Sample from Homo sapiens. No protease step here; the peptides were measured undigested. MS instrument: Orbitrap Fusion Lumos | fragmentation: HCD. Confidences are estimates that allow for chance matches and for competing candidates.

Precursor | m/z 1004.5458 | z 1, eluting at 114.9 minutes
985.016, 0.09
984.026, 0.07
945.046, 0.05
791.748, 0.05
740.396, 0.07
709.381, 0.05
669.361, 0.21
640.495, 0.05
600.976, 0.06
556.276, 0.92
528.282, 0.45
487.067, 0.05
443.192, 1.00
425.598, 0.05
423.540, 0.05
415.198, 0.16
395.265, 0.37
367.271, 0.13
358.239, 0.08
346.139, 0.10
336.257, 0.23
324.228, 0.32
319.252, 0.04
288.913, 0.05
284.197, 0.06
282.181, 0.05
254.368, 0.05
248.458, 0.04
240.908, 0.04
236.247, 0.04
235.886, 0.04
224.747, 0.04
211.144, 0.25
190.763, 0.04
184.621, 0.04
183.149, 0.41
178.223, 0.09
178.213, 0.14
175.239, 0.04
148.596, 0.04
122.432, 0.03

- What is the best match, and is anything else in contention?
  [Gln->pyro-Glu]-QYAPLLAVF
Confidence: 99%
Also possible: none found

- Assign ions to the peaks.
  346.139 b3 | 443.192 b4 | 556.276 b5 | 669.361 b6 | 740.396 b7 | 415.198 a4 | 528.282 a5 | 282.181 int. APL | 284.197 int. LAV | 324.228 int. PLL | 395.265 int. APLL